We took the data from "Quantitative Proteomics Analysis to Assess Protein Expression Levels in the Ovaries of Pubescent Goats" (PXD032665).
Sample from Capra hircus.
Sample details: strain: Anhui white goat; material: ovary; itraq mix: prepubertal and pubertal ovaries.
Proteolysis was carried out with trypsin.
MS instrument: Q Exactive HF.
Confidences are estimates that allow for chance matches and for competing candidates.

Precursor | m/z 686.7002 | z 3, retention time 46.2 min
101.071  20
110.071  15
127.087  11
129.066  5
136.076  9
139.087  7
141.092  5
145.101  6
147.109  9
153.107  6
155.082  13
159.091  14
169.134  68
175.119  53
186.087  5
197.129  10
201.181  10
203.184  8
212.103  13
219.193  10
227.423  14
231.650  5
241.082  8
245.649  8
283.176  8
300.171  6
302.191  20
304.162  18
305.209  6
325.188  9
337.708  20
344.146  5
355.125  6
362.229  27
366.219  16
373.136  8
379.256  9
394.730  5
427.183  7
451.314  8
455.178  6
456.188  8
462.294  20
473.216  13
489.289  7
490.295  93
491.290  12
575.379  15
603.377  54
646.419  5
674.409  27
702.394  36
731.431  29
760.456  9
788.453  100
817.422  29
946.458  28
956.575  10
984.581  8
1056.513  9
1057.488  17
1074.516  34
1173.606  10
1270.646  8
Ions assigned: y1 = 175.119 | y2 = 304.162 | y5 = 702.394 | y6 = 817.422 | y7 = 946.458 | y8 = 1074.516 | y9 = 1173.606 | y10 = 1270.646 | b1 = 362.229 | b2 = 490.295 | b3 = 603.377 | b4 = 674.409 | b5 = 731.431 | b6 = 788.453 | b8 = 984.581 | y3-NH3 = 473.216 | y8-H2O = 1056.513 | y8-NH3 = 1057.488 | a2 = 462.294 | a3 = 575.379 | a4 = 646.419 | int(GP-CO) = 127.087 | int(AG) = 129.066 | int(GP) = 155.082 | int(PV-CO) = 169.134 | int(AGG) = 186.087 | int(PV) = 197.129 | int(GGP) = 212.103 | int(LW) = 300.171 | int(PVQ) = 325.188 | int(EDV) = 344.146 | int(QED-H2O) = 355.125 | int(QED) = 373.136 | immonium Q = 101.071 | immonium W = 159.091
Sequence: [iTRAQ8plex]-GQLAGGPVQEDVLWER, probability 99%
Calculated monoisotopic mass: 2057.0849 Da
Matched intensity: 75%
Cleavages seen: 13 of 15
Measured neutral mass: 2057.079 Da
Residues the ladder does not order: V12-W14